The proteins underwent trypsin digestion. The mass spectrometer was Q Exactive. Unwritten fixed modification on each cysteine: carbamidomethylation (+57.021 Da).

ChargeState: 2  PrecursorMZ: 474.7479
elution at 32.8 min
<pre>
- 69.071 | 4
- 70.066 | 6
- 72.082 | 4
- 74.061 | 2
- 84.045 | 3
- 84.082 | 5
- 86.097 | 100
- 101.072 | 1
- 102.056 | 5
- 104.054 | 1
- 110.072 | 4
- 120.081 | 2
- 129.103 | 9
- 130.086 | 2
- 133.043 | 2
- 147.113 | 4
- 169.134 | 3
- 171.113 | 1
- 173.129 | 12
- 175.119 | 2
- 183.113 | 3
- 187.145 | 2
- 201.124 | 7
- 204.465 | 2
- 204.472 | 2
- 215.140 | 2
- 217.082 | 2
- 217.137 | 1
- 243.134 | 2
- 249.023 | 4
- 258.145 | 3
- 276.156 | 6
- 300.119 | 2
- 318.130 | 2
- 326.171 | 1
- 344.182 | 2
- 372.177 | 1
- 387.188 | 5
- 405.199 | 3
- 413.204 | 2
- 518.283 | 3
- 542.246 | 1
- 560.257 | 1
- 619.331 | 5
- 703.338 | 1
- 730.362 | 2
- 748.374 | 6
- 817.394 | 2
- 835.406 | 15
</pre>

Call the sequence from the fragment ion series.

Precursor neutral mass is 947.481 Da (m/z 474.7479, charge state 2+).

We read the y series from the C-terminus, starting from water plus a proton (19.018):
y1 147.113: +128.095 = K
y2 276.156: +129.043 = E
y3 405.199: +129.043 = E
y4 518.283: +113.084 = L/I
y5 619.331: +101.048 = T
y6 748.374: +129.043 = E
y7 835.406: +87.032 = S
Spacing between the final y ion and MH+: 113.08 = L/I

The peptide ISETLEEK is the match, with a theoretical mass of 947.481 Da. Telling L from I takes more than these masses.

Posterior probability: 0.99
Fragment matches:
mz,ion
74.061,imm. T
84.045,imm. E-H2O
84.082,imm. K-NH3
86.097,imm. L/I
102.056,imm. E
129.103,y1-H2O
130.086,y1-NH3
147.113,y1
173.129,a2
183.113,b2-H2O
187.145,internal-TL-CO
201.124,b2
215.140,internal-TL
217.082,internal-SE
243.134,internal-LE
258.145,y2-H2O
276.156,y2
300.119,internal-SET-H2O
318.130,internal-SET
326.171,internal-ETL-H2O
344.182,internal-ETL
372.177,internal-LEE
387.188,y3-H2O
405.199,y3
413.204,b4-H2O
518.283,y4
619.331,y5
730.362,y6-H2O
748.374,y6
817.394,y7-H2O
835.406,y7